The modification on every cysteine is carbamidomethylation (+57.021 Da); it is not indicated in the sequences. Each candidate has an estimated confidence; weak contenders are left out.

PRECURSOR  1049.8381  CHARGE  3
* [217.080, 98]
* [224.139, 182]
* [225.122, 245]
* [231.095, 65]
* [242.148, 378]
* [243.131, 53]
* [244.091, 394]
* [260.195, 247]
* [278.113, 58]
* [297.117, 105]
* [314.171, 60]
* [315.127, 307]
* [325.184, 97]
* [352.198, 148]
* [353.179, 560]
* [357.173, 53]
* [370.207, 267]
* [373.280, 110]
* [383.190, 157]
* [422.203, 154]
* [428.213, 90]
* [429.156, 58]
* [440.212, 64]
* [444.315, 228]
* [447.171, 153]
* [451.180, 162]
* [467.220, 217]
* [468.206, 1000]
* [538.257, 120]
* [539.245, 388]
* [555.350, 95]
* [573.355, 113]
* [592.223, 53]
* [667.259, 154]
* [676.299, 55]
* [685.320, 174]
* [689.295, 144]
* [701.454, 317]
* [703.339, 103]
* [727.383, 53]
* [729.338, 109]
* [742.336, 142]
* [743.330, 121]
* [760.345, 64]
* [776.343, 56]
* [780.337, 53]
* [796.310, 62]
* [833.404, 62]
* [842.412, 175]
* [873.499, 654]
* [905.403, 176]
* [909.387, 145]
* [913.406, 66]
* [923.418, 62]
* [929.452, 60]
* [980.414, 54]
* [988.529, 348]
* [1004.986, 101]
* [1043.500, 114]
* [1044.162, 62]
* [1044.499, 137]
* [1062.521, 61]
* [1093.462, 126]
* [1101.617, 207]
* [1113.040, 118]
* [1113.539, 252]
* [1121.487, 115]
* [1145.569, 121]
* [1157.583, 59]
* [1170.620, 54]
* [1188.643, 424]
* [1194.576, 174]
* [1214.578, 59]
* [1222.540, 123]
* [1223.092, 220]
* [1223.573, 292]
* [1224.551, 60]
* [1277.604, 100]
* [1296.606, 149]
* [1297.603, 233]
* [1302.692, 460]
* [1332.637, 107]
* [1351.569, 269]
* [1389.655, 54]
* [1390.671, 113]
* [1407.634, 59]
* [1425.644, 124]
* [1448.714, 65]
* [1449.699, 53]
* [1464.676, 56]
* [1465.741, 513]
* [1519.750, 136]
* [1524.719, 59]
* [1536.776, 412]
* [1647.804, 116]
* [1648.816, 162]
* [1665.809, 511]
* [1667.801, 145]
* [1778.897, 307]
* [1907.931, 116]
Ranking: {"QLQDAFGYTDTEIEAYNSLDGDKEALLK": 0.99}
Monoisotopic mass: 3146.4932 Da; Precursor error: -0.2 ppm; Source protein: Transketolase-like pyrimidine-binding domain-containing protein (PTTT1_LOCUS10508, A0A8J9SH34); Position in protein: 16-43; Neutral mass: 3146.492 Da; Order not shown by the fragments: Q1-L2, D4-A5, D10-T11, G21-D22, L27-K28
Fragment matches: 217.080 int TD, 224.139 b2-H2O, 225.122 b2-NH3, 231.095 int TE, 242.148 b2, 243.131 int EI, 244.091 int QD, 260.195 y2, 278.113 int YN, 314.171 int IEA, 315.127 int QDA, 352.198 b3-H2O, 353.179 b3-NH3, 357.173 int LQD, 370.207 b3, 373.280 y3, 428.213 int LQDA, 444.315 y4, 447.171 int TDTE, 467.220 b4-H2O, 468.206 b4-NH3, 538.257 b5-H2O, 539.245 b5-NH3, 555.350 y5-H2O, 573.355 y5, 685.320 b6-H2O, 701.454 y6, 703.339 b6, 743.330 b7-NH3, 833.404 y15++, 873.499 y8, 905.403 b8-H2O, 923.418 b8, 988.529 y9, 1044.162 precursor-NH3+++, 1044.499 precursor-NH3+++ isotope, 1062.521 y19++, 1101.617 y10, 1113.040 y20++, 1113.539 y20++ isotope, 1121.487 b10-H2O, 1170.620 y11-H2O, 1188.643 y11, 1194.576 y21++, 1214.578 y22-NH3++, 1222.540 b11-H2O, 1223.092 y22++, 1296.606 y23++, 1302.692 y12, 1351.569 b12-H2O, 1389.655 y25++, 1448.714 y13-NH3, 1464.676 b13-H2O, 1465.741 y13, 1519.750 y14-NH3, 1536.776 y14, 1647.804 y15-H2O, 1648.816 y15-NH3, 1665.809 y15, 1778.897 y16, 1907.931 y17

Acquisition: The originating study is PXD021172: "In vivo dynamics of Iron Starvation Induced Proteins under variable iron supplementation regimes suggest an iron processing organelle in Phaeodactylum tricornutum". Sample origin: Phaeodactylum tricornutum. Experimental condition: material: cells. Protease for the digest: trypsin. What were the spectra measured on? Q Exactive Plus.